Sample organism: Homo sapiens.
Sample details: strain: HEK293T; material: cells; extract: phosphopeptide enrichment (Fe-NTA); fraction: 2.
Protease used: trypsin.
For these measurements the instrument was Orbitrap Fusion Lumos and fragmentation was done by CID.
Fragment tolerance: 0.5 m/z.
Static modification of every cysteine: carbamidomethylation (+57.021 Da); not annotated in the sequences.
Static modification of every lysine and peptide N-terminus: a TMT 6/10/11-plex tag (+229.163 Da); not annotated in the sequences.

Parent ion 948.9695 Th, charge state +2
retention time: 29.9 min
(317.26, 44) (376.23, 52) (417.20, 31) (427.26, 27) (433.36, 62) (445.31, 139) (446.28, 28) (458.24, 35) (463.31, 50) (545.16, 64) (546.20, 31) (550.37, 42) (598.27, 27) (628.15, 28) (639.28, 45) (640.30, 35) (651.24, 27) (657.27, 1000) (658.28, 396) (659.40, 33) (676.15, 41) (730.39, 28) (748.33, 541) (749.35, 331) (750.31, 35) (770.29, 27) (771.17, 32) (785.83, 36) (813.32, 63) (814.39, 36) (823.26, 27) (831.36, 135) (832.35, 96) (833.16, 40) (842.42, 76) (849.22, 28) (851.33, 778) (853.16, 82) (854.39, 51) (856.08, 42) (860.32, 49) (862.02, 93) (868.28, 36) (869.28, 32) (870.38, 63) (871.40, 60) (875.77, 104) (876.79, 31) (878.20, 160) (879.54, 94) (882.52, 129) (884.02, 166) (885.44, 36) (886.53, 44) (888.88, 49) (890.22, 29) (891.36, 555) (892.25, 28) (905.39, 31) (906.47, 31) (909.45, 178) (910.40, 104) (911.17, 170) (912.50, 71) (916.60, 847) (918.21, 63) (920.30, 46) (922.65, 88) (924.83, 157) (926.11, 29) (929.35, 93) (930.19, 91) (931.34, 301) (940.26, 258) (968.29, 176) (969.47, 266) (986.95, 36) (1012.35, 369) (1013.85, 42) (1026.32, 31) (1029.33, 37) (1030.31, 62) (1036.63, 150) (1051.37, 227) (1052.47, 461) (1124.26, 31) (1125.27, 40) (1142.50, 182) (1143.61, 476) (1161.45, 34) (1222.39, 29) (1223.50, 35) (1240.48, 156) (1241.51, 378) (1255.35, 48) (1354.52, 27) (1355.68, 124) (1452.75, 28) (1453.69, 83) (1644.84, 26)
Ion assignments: 376.23 (y1 +K), 463.31 (y2 +S), 550.37 (y3 +S), 651.24 (y4 +T), 748.33 (y5 +P), 929.35 (y6 +T(ph)), 1143.61 (y8 +VD), 1240.48 (y9 +P), 1355.68 (y10 +D), 1452.75 (y11 +P), 317.26 (b1 +S), 445.31 (b2 +Q), 657.27 (b4 +PD), 853.16 (b6 +PV), 968.29 (b7 +D), 730.39 (y5-H2O), 831.36 (y6-H3PO4), 1026.32 (y7-H2O), 1142.50 (y9-H3PO4), 1223.50 (y9-NH3), 1354.52 (y11-H3PO4), 427.26 (b2-H2O), 639.28 (b4-H2O), 1051.37 (b8-H3PO4), 417.20 (a2), 658.28 (b4 isotope), 749.35 (y5 isotope)
Possible identities:
  SQPDPVDT(ph)PTSSK (99%)
Elemental formula: C72[13C]8H132N17[15N]2O31P; Calculated mass: 1895.9283 Da; Intensity explained: 36%; Bonds covered: 12 of 12; Species: Homo sapiens; Measured neutral mass: 1895.924 Da